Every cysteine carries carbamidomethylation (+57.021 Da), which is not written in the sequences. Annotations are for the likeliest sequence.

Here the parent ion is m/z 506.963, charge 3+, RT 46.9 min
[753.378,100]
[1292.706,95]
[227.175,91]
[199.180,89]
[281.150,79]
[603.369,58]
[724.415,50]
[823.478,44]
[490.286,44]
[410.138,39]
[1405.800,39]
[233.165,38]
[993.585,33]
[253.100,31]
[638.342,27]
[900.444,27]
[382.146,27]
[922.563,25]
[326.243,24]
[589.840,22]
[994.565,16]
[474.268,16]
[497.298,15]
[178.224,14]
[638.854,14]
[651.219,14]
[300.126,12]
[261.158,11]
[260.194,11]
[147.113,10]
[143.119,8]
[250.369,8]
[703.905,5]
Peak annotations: a2 at 199.180, b2 at 227.175, y4 at 474.268, y9^2+ at 497.298, y11^2+ at 589.840, y12-NH3^2+ at 638.342, y6 at 724.415, y7 at 823.478, y8 at 922.563, y9 at 993.585, y12 at 1292.706, y13 at 1405.800
Candidate sequences:
#1 LLNGQAVVHLGLER (prob. 99%)
PTMs: none | Share of listed intensity explained: 48% | Backbone bonds with an ion: 8 of 13 | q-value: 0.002 | Protein: Coatomer subunit epsilon (epsilonCOP, Q9Y0Y5) | Protein's organism: Drosophila melanogaster | Precursor neutral mass: 1517.867 Da | Cleavage: one end was not made by the enzyme | Order not fixed by the main ion series: G4-Q5, H9-L10, G11-R14

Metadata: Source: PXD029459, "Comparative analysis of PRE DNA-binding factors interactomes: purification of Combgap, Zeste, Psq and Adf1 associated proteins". Biological source: Drosophila melanogaster. Affinity purification coupled to mass spectrometry was used to identify proteins associated with four Polycomb Response Element DNA-binding factors (Combgap, Psq, Zeste and Adf1) in Drosophila. Nuclear extracts from S2 cells were immunoprecipitated with polyclonal antibodies against each factor or with non-immune rabbit IgG as a control, each in triplicate. Experimental condition: strain: S2 cells; material: nuclear extract; extract: immunoprecipitation eluate. Cleavage enzyme: trypsin. Spectrometer: Orbitrap Fusion Lumos.